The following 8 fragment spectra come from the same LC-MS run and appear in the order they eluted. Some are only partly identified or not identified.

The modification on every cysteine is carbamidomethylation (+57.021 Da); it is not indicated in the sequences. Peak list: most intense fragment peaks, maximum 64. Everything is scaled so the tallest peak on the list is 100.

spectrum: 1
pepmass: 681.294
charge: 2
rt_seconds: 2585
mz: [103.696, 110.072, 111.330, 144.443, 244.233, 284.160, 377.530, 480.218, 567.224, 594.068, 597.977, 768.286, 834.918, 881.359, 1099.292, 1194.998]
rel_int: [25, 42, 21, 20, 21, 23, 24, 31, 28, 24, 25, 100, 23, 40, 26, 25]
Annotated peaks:
110.07 immonium H
480.22 b5
567.22 y9^2
768.29 y6
881.36 y7
Proposed sequence: GAVDHIGCSECR isolated at M+1
Assignment confidence: 90%

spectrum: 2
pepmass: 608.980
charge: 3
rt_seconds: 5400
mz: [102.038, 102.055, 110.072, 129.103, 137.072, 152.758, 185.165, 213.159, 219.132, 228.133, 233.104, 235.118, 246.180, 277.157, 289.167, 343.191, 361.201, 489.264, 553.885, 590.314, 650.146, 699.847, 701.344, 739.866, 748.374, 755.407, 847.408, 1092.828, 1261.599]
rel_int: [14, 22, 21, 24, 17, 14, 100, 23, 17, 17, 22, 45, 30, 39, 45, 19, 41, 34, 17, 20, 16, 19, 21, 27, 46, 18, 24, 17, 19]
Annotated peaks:
102.06 immonium E
110.07 immonium H
129.10 y1-H2O
185.17 a2
213.16 b2
235.12 internal PH
246.18 y2
489.26 y5
590.31 y6
699.85 y13^2
701.34 y7-NH3
739.87 y14-NH3^2
748.37 y14^2
847.41 y8
Proposed sequence: IVDPHTVDVEQTGGEVK isolated at M+2
Assignment confidence: 90%

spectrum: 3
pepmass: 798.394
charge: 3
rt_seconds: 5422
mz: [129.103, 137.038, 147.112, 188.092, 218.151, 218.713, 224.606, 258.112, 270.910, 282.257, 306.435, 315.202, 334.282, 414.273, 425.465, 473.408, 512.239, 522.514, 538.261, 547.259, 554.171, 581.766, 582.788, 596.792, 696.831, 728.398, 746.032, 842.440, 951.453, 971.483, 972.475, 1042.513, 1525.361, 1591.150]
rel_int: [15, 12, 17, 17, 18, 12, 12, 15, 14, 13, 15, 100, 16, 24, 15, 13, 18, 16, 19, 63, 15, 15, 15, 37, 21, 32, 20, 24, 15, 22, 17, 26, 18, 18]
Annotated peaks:
129.10 y1-H2O
147.11 y1
218.15 y2
315.20 y3
414.27 y4
728.40 y8
842.44 y9
971.48 y10
1042.51 y11
Proposed sequence: ASPPTDAKPEDAAVAENGAADVPAK isolated at M+1
Assignment confidence: 90%

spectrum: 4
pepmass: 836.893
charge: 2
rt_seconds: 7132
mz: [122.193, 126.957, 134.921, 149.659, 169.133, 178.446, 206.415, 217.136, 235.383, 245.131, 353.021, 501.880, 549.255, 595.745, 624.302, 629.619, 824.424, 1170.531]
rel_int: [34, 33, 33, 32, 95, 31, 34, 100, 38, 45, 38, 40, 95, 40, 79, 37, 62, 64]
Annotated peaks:
217.14 a2
245.13 b2
624.30 y6
824.42 y8
1170.53 y11
Proposed sequence: LMEQTNMSIGYDAAK isolated at M+1
Assignment confidence: 85%

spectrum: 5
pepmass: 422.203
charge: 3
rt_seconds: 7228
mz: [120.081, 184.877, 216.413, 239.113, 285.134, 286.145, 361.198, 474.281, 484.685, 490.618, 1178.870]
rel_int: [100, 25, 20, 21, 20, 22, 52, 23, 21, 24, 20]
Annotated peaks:
120.08 immonium F
285.13 b2
361.20 y2
474.28 y3
Proposed sequence: FHDDQFLWR isolated at M+1
Assignment confidence: 75%

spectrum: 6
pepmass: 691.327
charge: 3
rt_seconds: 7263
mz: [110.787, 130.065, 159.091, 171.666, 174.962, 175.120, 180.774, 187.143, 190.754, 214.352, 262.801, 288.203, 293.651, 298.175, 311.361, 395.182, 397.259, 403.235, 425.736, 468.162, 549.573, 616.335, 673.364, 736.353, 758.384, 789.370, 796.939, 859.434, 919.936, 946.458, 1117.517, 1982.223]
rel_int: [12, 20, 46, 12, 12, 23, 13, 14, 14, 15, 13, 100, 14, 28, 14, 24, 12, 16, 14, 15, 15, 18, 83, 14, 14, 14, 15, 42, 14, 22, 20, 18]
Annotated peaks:
159.09 immonium W
175.12 y1
288.20 y2
395.18 b3
403.24 y3
616.34 y5
673.36 y6
736.35 b6
789.37 y14^2
859.43 y7
946.46 y8
1117.52 y10
Proposed sequence: AWHVNQM(ox)AGNSWGNVDIR isolated at M+1
Assignment confidence: 99%

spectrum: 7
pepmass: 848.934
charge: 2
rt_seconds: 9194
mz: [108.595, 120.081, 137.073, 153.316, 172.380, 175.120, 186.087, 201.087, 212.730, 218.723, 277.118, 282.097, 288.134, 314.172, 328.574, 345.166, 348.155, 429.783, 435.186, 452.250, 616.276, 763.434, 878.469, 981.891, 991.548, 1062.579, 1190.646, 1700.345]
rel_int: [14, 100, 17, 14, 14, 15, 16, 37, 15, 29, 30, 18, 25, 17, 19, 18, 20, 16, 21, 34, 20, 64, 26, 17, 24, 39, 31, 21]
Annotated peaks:
120.08 immonium F
201.09 internal EA
277.12 internal FE
288.13 b3-H2O
348.16 internal FEA
435.19 b4
452.25 y4
616.28 b7-H2O
763.43 y7
878.47 y8
991.55 y9
1062.58 y10
1190.65 y12
Proposed sequence: ASFEAGAALDPTISAFK isolated at M+1
Assignment confidence: 90%

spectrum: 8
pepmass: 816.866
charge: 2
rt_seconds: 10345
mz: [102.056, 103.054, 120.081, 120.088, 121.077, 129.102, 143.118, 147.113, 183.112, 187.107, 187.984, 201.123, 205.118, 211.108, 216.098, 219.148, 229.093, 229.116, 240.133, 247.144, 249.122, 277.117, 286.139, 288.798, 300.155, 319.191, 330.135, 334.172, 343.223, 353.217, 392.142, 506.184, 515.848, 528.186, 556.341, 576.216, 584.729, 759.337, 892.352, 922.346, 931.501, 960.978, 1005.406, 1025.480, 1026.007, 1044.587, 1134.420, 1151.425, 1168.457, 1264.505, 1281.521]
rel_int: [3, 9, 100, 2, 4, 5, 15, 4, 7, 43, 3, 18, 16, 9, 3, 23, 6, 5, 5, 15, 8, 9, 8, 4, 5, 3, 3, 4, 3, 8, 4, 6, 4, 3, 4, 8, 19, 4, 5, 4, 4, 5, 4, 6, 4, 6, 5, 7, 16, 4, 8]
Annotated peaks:
102.06 immonium E
120.08 immonium F
187.11 y2-H2O
205.12 y2
216.10 internal TN
219.15 internal FV-CO
229.09 internal NN
247.14 internal FV
249.12 a2
277.12 b2
334.17 y3-H2O
392.14 b3
506.18 b4
922.35 b8-H2O
1151.43 b10-NH3
1168.46 b10
1264.51 b11-NH3
1281.52 b11
Proposed sequence: FEDNFDATNNLFVS
Assignment confidence: 90%

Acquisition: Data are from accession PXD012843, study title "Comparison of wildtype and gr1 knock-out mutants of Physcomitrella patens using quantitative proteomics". Organism of origin: Physcomitrium patens. Digestion protease: trypsin. Acquired on Q Exactive with HCD.